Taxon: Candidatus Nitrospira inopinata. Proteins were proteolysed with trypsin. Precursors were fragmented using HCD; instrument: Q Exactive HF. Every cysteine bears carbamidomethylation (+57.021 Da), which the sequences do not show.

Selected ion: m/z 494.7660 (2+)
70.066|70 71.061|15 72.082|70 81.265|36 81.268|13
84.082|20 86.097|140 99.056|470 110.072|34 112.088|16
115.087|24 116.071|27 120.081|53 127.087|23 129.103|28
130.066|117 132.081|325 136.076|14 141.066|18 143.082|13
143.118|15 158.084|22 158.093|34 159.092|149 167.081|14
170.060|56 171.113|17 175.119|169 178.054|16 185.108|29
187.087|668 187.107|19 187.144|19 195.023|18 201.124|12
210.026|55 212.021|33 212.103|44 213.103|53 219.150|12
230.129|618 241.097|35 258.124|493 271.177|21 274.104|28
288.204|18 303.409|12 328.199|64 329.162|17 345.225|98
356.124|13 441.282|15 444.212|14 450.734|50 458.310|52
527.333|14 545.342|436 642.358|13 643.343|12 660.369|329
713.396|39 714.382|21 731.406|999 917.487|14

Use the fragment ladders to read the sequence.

The neutral mass is 987.517 Da for the 2+ precursor at m/z 494.7660.

y ladder, read from the C-terminal end, beginning with water plus a proton (19.018):
y1 175.119: +156.101 = R
y2 288.204: +113.085 = L/I
y3 345.225: +57.021 = G
y4 458.310: +113.085 = L/I
y5 545.342: +87.032 = S
y6 660.369: +115.027 = D
y7 731.406: +71.037 = A
y8 917.487: +186.081 = W
End of the y ladder to MH+: 71.04 = A

b ladder, starting at 1.007 for a proton, read from the N-terminus:
b2 258.124: +257.117 = a gap, perhaps A + W, or E + Q
b3 329.162: +71.038 = A

The spectrum matches AWADSLGLR, whose calculated mass is 987.514 Da. The mass differences alone cannot distinguish L from I.

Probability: 99%
Fragment matches: 86.10 [immonium L/I], 112.09 [immonium R-NH3], 143.12 [internal-LG-CO], 158.09 [y1-NH3+], 159.09 [immonium W], 171.11 [internal-LG], 175.12 [y1+], 201.12 [internal-SL], 230.13 [a2+], 258.12 [b2+], 271.18 [y2-NH3+], 274.10 [internal-ADS], 288.20 [y2+], 328.20 [y3-NH3+], 329.16 [b3+], 345.23 [y3+], 441.28 [y4-NH3+], 450.73 [y8-NH3++], 458.31 [y4+], 527.33 [y5-H2O+], 545.34 [y5+], 642.36 [y6-H2O+], 643.34 [y6-NH3+], 660.37 [y6+], 713.40 [y7-H2O+], 714.38 [y7-NH3+], 731.41 [y7+], 917.49 [y8+]